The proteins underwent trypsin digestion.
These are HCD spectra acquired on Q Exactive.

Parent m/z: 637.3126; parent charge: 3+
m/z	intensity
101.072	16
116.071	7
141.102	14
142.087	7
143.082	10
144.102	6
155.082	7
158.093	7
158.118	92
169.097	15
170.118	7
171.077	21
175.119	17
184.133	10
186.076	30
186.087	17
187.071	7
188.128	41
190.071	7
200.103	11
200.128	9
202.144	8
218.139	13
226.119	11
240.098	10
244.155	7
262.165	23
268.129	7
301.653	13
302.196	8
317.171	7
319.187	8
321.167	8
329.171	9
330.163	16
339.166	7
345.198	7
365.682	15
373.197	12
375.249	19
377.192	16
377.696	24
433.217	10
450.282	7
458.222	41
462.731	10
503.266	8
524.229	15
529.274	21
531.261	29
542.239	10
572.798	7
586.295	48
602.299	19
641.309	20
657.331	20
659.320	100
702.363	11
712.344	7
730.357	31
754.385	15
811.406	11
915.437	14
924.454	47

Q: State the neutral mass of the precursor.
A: From (m/z − 1.00728) × 3 we get 1908.916 Da.

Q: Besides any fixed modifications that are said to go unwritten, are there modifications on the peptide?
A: Yes, report a TMT 6/10/11-plex tag on the N-terminus and oxidation on P10.

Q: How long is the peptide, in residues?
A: 19 residues in total.

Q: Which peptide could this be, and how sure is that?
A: (tmt)-DGEAGAQGAP(ox)GPAGPAGER
Certainty: very likely, 90%

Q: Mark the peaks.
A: 659.320 b5, 586.295 y6, 924.454 y10, 730.357 b6, 531.261 b3, 377.696 y8 2+, 171.077 int(P(ox)G), 529.274 y5, 657.331 y7, 641.309 b5-H2O, 602.299 b4, 186.087 int(QG), 175.119 y1, 101.072 imm. Q, 169.097 int(PA), 754.385 y8, 915.437 b8, 141.102 int(PA-CO), 226.119 int(GPA), 811.406 y9, 702.363 a6, 200.103 int(AQ), 143.082 int(P(ox)G-CO), 462.731 y10 2+, 329.171 y7 2+, 503.266 a3, 345.198 b1, 187.071 int(GE), 268.129 int(P(ox)GP), 339.166 int(AP(ox)GP), 155.082 int(GP), 712.344 b6-H2O, 158.093 y1-NH3

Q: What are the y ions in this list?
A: y1, y5, y6, y7, y8, y9 and y10.

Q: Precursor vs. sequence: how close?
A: The calculated value is m/z 637.3116, and the resulting error is +1.6 ppm.